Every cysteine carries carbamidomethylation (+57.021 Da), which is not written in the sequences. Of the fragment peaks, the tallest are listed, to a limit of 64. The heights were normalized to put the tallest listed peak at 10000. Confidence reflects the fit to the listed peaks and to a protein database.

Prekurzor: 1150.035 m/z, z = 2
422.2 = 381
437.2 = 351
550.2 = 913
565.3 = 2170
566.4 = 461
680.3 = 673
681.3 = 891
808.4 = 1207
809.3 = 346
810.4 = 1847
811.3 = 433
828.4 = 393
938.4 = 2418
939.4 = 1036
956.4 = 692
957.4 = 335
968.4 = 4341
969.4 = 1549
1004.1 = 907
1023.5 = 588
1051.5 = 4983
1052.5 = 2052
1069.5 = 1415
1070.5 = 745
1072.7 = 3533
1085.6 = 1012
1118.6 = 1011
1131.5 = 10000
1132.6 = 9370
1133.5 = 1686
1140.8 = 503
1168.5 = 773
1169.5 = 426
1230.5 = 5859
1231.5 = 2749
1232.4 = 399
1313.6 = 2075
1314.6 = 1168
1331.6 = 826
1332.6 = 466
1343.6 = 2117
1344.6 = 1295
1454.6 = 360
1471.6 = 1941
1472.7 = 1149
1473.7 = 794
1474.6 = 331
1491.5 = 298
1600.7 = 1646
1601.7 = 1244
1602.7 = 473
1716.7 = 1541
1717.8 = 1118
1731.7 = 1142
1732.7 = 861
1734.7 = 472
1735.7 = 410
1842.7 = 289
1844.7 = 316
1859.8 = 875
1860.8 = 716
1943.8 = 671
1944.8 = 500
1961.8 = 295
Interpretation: (ac)-LHFQMEQIVYCQDQVYR (prob. 0.85) or anything else (prob. 0.15)
Modifications: acetylation on the N-terminus; Molecular formula: C102H151N27O30S2; Calculated monoisotopic mass: 2298.0562 Da; Explained intensity: 74%; Bond coverage: 15 of 16; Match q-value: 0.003; Organism: Homo sapiens; Neutral mass: 2298.055 Da
Peak identities: 422.2 (b3-18), 437.2 (y3), 550.2 (b4-18), 565.3 (y4), 680.3 (y5), 681.3 (b5-18), 808.4 (y6), 809.3 (y6 iso1), 810.4 (b6-18), 828.4 (b6), 938.4 (b7-18), 956.4 (b7), 957.4 (b7 iso1), 968.4 (y7), 969.4 (y7 iso1), 1004.1 (y15(2+)), 1051.5 (b8-18), 1069.5 (b8), 1070.5 (b8 iso1), 1072.7 (y16(2+)), 1131.5 (y8), 1168.5 (b9), 1169.5 (b9 iso1), 1230.5 (y9), 1231.5 (y9 iso1), 1313.6 (b10-18), 1331.6 (b10), 1332.6 (b10 iso1), 1343.6 (y10), 1344.6 (y10 iso1), 1454.6 (y11-17), 1471.6 (y11), 1472.7 (y11 iso1), 1491.5 (b11), 1600.7 (y12), 1716.7 (b13-18), 1731.7 (y13), 1732.7 (y13 iso1), 1734.7 (b13), 1735.7 (b13 iso1), 1844.7 (b14-18), 1859.8 (y14), 1860.8 (y14 iso1), 1943.8 (b15-18), 1961.8 (b15)

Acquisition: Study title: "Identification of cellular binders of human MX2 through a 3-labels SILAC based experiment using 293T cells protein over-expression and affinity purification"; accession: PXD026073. The analysed material came from Homo sapiens. Recorded for this sample: strain: 293T; material: cell lysate; extract: streptavidin affinity purification. Proteolysis was carried out with trypsin. These spectra were measured on LTQ Orbitrap Velos. Fragment tolerance: 0.5 m/z.